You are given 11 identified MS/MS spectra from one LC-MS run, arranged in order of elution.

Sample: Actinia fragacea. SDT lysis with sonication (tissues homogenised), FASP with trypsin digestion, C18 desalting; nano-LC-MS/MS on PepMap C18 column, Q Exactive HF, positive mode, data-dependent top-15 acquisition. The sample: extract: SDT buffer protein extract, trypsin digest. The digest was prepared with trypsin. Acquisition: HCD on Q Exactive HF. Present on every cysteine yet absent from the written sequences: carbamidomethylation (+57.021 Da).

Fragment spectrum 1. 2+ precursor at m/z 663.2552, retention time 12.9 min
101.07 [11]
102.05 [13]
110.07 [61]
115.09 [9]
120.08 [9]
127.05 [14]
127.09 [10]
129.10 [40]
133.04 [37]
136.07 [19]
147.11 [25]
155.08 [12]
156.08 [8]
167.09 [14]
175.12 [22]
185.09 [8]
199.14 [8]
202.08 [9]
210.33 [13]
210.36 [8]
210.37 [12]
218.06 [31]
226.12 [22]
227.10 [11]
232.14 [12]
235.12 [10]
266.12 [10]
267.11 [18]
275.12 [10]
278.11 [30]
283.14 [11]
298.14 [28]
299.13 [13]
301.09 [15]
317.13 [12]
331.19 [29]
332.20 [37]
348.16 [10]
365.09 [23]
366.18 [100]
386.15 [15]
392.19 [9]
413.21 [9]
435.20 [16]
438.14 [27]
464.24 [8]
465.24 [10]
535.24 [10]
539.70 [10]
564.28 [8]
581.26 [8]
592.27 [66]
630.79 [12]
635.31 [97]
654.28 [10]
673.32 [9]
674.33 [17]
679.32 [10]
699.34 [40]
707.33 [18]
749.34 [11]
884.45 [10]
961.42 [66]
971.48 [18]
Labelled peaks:
175.12  y1
535.24  y5
749.34  y7
961.42  y9
218.06  b2
365.09  b3
317.13  y6-NH3++
301.09  b3-CH4SO
133.04  a1
102.05  immonium E
Candidates: {"CGM(ox)PDVDESGSR": 0.90}
Elemental formula: C49H80N16O23S2
Share of listed intensity explained: 18%
Order not fixed by the main ion series: C1-G2, P4-D5, V6-D7, E8-S11

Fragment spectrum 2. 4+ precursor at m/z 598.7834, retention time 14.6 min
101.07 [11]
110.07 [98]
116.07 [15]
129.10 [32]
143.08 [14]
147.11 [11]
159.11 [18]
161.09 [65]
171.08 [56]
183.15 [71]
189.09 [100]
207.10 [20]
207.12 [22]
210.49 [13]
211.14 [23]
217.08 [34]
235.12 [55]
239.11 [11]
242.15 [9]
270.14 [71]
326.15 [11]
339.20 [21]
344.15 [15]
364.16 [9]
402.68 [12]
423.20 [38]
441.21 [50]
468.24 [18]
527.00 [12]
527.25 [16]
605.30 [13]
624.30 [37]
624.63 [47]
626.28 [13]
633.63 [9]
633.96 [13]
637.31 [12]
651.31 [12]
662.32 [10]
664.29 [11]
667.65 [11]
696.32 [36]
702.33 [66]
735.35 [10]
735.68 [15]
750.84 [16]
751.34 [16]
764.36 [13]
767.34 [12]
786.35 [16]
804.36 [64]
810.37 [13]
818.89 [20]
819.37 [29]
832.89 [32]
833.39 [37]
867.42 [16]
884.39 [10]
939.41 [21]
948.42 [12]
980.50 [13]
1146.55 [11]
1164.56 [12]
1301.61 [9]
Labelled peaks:
207.10  y2
344.15  y3
441.21  y4
804.36  y7
402.68  y7++
750.84  y14++
819.37  y15++
702.33  y19+++
527.00  y19++++
735.35  y20+++
764.36  y21+++
189.09  b2
651.31  b18+++
326.15  y3-H2O
423.20  y4-H2O
786.35  y7-H2O
664.29  y12-NH3++
810.37  y15-H2O++
939.41  y17-NH3++
171.08  b2-H2O
270.14  b3-H2O
161.09  a2
183.15  internal-PI-CO
207.12  internal-HP-CO
211.14  internal-PI
235.12  internal-HP
239.11  internal-TH
242.15  internal-IQ
339.20  internal-PIQ
364.16  internal-HPE
468.24  internal-PIQE
605.30  internal-PIQEH
662.32  internal-PIQEHG
101.07  immonium Q
110.07  immonium H
527.25  y19++++ M+1
735.68  y20+++ M+1
751.34  y14++ M+1
Candidates: {"TSVPIQEHGVQSSTHPEHPHTS": 0.90}
Elemental formula: C101H154N32O36
Share of listed intensity explained: 70%
Order not fixed by the main ion series: P4-E7, G9-H15, P16-H18, T21-S22

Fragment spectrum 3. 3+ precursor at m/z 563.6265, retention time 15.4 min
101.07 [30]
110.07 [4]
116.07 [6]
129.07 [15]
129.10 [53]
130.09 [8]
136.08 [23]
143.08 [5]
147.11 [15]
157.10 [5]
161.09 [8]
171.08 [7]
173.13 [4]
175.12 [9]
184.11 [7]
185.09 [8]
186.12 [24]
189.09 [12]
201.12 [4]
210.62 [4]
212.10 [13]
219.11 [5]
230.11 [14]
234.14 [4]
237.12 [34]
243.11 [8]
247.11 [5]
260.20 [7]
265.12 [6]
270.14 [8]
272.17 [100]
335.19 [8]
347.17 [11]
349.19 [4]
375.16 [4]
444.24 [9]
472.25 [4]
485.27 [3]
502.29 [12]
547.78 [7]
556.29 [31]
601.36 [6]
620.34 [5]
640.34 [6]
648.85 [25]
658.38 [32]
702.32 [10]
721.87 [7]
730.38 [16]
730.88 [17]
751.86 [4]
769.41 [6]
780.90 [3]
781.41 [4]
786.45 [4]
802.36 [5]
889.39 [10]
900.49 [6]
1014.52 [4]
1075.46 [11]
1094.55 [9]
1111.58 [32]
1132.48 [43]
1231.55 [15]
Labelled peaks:
147.11  y1
260.20  y2
502.29  y4
601.36  y5
658.38  y6
900.49  y8
1014.52  y9
1111.58  y10
556.29  y10++
620.34  y11++
648.85  y12++
730.38  y13++
780.90  y14++
129.07  b2
230.11  b3
129.10  y1-H2O
130.09  y1-NH3
485.27  y4-NH3
769.41  y7-NH3
1094.55  y10-NH3
547.78  y10-NH3++
640.34  y12-NH3++
721.87  y13-NH3++
212.10  b3-H2O
375.16  b4-H2O
101.07  a2
157.10  internal-GV
186.12  internal-GK
237.12  internal-TY-CO
243.11  internal-NQ
247.11  internal-TY-H2O
265.12  internal-TY
349.19  internal-YGK
136.08  immonium Y
730.88  y13++ M+1
781.41  y14++ M+1
Candidates: {"GATYGKPNNQGVNQLK": 0.99}
Elemental formula: C72H117N23O24
Share of listed intensity explained: 60%
Order not fixed by the main ion series: G1-A2, N9-Q10, N13-Q14

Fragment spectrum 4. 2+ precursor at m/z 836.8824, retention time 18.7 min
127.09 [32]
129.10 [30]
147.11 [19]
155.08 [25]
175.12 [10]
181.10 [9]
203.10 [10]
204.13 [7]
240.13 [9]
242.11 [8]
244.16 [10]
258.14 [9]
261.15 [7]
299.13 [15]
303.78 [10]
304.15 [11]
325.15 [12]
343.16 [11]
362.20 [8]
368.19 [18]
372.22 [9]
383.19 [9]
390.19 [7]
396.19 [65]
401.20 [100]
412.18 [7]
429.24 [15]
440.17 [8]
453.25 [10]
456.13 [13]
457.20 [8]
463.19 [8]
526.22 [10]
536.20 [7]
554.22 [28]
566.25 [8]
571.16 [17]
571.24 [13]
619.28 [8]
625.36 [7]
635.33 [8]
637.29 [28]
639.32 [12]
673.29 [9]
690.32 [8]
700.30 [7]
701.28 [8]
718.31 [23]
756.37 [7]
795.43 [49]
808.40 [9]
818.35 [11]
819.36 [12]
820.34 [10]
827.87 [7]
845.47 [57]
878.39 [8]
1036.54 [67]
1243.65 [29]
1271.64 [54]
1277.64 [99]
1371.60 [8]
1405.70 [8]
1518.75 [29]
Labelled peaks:
147.11  y1
362.20  y3
635.33  y6
845.47  y8
456.13  b4
571.16  b5
129.10  y1-H2O
258.14  y2-NH3
827.87  p-H2O++
Candidates: {"(pyro)-QDNDDEKPLATTSQK": 0.90}
Elemental formula: C68H109N19O30
Share of listed intensity explained: 14%
Order not fixed by the main ion series: Q1-D4, E6-K7, P8-L9, A10-T12, S13-Q14

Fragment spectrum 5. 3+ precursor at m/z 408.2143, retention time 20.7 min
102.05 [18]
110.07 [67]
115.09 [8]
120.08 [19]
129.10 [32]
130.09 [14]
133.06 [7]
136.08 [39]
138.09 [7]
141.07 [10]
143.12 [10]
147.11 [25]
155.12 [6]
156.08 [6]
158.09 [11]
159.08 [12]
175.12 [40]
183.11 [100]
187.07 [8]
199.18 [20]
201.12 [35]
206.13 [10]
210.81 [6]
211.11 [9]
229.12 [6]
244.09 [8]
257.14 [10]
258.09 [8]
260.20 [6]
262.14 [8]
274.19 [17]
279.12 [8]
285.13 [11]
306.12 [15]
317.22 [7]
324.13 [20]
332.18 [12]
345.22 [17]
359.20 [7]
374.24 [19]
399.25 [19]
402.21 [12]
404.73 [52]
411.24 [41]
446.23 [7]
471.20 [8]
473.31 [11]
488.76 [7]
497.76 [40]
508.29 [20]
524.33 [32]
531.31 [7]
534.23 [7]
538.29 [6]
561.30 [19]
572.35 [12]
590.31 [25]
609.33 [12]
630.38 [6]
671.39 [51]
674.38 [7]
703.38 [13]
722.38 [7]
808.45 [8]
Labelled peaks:
175.12  y1
274.19  y2
411.24  y3
206.13  y3++
524.33  y4
671.39  y5
808.45  y6
404.73  y6++
497.76  y8++
332.18  y8+++
229.12  b2
158.09  y1-NH3
488.76  y8-H2O++
538.29  y9-H2O++
211.11  b2-H2O
534.23  b5-H2O
102.05  a1
201.12  a2
402.21  p-H2O+++
159.08  internal-GE-CO
187.07  internal-GE
257.14  internal-HF-CO
285.13  internal-HF
306.12  internal-GEH-H2O
324.13  internal-GEH
471.20  internal-GEHF
110.07  immonium H
120.08  immonium F
Candidates: {"EVGEHFIHVR": 0.99}
Elemental formula: C55H83N17O15
Share of listed intensity explained: 52%
Order not fixed by the main ion series: E1-V2, G3-E4

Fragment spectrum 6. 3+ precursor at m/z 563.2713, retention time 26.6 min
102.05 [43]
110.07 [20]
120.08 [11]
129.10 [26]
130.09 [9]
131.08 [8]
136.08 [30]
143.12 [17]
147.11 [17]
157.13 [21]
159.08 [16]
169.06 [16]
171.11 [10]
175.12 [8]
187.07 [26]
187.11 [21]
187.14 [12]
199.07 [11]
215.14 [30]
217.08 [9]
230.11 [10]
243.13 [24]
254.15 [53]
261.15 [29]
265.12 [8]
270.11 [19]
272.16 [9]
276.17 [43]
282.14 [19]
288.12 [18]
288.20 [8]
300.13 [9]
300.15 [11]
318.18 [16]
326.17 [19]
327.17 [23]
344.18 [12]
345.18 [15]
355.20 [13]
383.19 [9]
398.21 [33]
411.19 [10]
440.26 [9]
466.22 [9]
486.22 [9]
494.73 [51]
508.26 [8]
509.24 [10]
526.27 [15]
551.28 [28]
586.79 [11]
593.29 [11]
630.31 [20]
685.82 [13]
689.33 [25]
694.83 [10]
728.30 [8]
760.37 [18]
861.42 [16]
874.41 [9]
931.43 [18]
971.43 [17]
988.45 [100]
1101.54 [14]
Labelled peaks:
147.11  y1
261.15  y2
131.08  y2++
398.21  y3
526.27  y4
689.33  y5
760.37  y6
874.41  y7
931.43  y8
466.22  y8++
988.45  y9
494.73  y9++
1101.54  y10
551.28  y10++
586.79  y11++
630.31  y12++
694.83  y13++
187.07  b2
300.15  b3
129.10  y1-H2O
130.09  y1-NH3
508.26  y4-H2O
509.24  y4-NH3
971.43  y9-NH3
486.22  y9-NH3++
685.82  y13-H2O++
169.06  b2-H2O
282.14  b3-H2O
411.19  b4-H2O
102.05  a1
159.08  a2
272.16  a3
143.12  internal-GI-CO
171.11  internal-GI
199.07  internal-ES-H2O
215.14  internal-IE-CO
217.08  internal-ES
243.13  internal-IE
270.11  internal-ESA-H2O
288.12  internal-ESA
300.13  internal-GGNA
110.07  immonium H
136.08  immonium Y
Candidates: {"EGIESAIGGNAYQHNK": 0.99}
Elemental formula: C71H110N22O26
Share of listed intensity explained: 71%
Order not fixed by the main ion series: E1-G2

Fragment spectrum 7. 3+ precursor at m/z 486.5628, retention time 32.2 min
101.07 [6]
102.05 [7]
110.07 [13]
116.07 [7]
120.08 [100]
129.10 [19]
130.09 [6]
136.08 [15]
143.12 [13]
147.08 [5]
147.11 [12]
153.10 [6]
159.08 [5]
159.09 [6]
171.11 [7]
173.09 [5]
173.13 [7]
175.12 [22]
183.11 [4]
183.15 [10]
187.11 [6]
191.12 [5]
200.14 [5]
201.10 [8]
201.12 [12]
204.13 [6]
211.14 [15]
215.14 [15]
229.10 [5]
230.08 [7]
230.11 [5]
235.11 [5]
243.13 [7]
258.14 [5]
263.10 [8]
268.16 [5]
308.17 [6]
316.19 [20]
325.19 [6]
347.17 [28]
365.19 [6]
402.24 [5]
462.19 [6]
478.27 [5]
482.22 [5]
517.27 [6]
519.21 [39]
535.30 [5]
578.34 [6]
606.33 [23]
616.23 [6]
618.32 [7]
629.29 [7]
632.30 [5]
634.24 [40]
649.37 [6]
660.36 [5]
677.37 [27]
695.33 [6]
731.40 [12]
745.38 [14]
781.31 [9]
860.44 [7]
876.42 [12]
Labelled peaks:
175.12  y1
347.17  y3
462.19  y4
519.21  y5
634.24  y6
781.31  y7
171.11  b2
308.17  b3
365.19  b4
478.27  b5
535.30  b6
606.33  b7
677.37  b8
616.23  y6-H2O
153.10  b2-H2O
143.12  a2
578.34  a7
649.37  a8
230.08  internal-GDG
235.11  internal-FD-CO
263.10  internal-FD
110.07  immonium H
120.08  immonium F
Candidates: {"GIHGLGAAFDGDGDR": 0.99}
Elemental formula: C61H92N20O22
Share of listed intensity explained: 55%
Order not fixed by the main ion series: G1-I2, G13-D14

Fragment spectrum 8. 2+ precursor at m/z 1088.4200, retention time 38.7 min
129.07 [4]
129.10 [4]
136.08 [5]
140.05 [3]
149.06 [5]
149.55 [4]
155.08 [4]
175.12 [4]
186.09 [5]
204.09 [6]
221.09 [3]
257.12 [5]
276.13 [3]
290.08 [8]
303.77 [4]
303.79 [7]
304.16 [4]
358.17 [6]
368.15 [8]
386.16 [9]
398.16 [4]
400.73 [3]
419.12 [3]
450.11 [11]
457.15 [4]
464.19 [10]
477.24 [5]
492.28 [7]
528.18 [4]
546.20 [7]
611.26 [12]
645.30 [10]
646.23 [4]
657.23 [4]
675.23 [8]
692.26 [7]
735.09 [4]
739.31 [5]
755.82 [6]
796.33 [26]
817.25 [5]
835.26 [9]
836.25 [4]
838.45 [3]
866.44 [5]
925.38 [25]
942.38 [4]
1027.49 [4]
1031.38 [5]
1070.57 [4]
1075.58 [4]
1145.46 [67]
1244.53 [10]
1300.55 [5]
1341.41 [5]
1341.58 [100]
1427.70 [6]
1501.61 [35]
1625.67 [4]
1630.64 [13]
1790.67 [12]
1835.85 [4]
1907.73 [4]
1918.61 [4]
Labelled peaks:
175.12  y1
304.16  y2
464.19  y3
611.26  y4
739.31  y5
796.33  y6
925.38  y7
1145.46  y9
1244.53  y10
1341.58  y11
1501.61  y12
1630.64  y13
1790.67  y14
129.07  b2
186.09  b3
257.12  b4
386.16  b5
546.20  b6
675.23  b7
835.26  b8
1031.38  b10
368.15  b5-H2O
528.18  b6-H2O
657.23  b7-H2O
817.25  b8-H2O
358.17  a5
221.09  internal-GY
276.13  internal-QF
290.08  internal-EC
419.12  internal-ECE
450.11  internal-CEC
136.08  immonium Y
Candidates: {"GAGAECECPVGYEGQFCER": 0.90}
Elemental formula: C88H130N26O33S3
Share of listed intensity explained: 74%
Order not fixed by the main ion series: G1-A2, G11-Y12

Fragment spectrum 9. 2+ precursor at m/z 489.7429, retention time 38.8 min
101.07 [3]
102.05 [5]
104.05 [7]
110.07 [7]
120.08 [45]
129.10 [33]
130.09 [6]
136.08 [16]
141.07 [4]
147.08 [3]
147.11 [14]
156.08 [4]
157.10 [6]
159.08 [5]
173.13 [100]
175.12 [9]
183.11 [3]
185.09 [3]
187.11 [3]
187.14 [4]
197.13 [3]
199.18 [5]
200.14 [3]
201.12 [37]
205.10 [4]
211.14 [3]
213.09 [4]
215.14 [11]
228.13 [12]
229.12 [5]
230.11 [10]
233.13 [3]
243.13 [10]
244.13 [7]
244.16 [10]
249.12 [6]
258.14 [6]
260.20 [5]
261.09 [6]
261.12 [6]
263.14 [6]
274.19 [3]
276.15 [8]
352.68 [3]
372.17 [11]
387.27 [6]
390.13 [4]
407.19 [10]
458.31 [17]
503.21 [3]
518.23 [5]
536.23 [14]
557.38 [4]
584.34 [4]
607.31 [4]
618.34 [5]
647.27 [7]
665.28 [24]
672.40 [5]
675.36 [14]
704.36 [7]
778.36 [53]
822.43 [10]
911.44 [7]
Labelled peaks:
147.11  y1
276.15  y2
407.19  y3
536.23  y4
665.28  y5
778.36  y6
201.12  b2
129.10  y1-H2O
130.09  y1-NH3
258.14  y2-H2O
518.23  y4-H2O
647.27  y5-H2O
183.11  b2-H2O
173.13  a2
215.14  internal-LE-CO
243.13  internal-LE
261.09  internal-EM
372.17  internal-LEE
390.13  internal-EEM
503.21  internal-LEEM
102.05  immonium E
104.05  immonium M
Candidates: {"SLLEEMEK": 0.99}
Elemental formula: C41H71N9O16S
Share of listed intensity explained: 56%
Order not fixed by the main ion series: S1-L2

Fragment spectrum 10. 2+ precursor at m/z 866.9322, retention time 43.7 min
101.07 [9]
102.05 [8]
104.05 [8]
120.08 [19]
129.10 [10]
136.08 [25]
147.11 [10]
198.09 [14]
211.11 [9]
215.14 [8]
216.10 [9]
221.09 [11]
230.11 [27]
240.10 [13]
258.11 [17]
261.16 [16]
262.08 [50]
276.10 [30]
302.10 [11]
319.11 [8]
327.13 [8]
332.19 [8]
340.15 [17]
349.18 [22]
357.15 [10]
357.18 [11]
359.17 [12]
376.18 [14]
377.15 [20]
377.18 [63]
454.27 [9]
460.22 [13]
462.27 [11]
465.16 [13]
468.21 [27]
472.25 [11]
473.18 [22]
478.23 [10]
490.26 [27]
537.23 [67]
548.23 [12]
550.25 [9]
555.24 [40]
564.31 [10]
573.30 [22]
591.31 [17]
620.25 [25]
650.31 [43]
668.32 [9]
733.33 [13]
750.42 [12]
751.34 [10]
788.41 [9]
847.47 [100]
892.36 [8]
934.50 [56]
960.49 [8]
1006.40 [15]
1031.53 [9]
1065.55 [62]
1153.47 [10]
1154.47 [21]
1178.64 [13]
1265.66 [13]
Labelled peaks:
147.11  y1
454.27  y4
750.42  y7
847.47  y8
934.50  y9
1065.55  y10
1178.64  y11
1265.66  y12
211.11  b2
340.15  b3
468.21  b4
555.24  b5
668.32  b6
129.10  y1-H2O
537.23  b5-H2O
650.31  b6-H2O
564.31  internal-PPAQGI
101.07  immonium Q
102.05  immonium E
104.05  immonium M
Candidates: {"(pyro)-QVEQSIMSPPAQGIHK": 0.99}
Elemental formula: C75H121N21O24S
Share of listed intensity explained: 42%
Order not fixed by the main ion series: Q1-V2, P10-Q12, G13-H15

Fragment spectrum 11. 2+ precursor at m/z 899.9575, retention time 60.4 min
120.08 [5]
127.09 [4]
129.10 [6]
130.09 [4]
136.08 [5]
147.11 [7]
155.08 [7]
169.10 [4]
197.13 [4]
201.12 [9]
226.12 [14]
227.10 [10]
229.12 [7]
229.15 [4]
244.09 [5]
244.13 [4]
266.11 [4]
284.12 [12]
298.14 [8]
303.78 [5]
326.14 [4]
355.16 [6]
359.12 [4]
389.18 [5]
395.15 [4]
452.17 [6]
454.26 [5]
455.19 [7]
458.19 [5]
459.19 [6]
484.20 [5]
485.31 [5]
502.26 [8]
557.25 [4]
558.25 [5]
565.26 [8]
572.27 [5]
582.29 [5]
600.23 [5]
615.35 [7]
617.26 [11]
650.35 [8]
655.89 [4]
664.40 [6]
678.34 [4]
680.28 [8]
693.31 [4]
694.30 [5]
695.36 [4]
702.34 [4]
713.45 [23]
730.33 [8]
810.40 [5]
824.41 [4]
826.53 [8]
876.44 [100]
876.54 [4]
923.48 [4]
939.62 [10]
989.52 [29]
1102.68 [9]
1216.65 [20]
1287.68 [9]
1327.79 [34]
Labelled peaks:
147.11  y1
650.35  y5
876.44  y7
989.52  y8
1216.65  y10
1287.68  y11
229.12  b2
810.40  b8
923.48  b9
129.10  y1-H2O
130.09  y1-NH3
565.26  b6-H2O
680.28  b7-NH3
201.12  a2
266.11  internal-EGP-H2O
284.12  internal-EGP
298.14  internal-PEA
355.16  internal-GPEA
617.26  internal-PENEF
730.33  internal-PENEFI
120.08  immonium F
Candidates: {"VEGPEANLIPENEFIK": 0.90}
Elemental formula: C81H127N19O27
Share of listed intensity explained: 50%
Order not fixed by the main ion series: V1-E2, G3-E5, N7-L8, P10-E11, N12-I15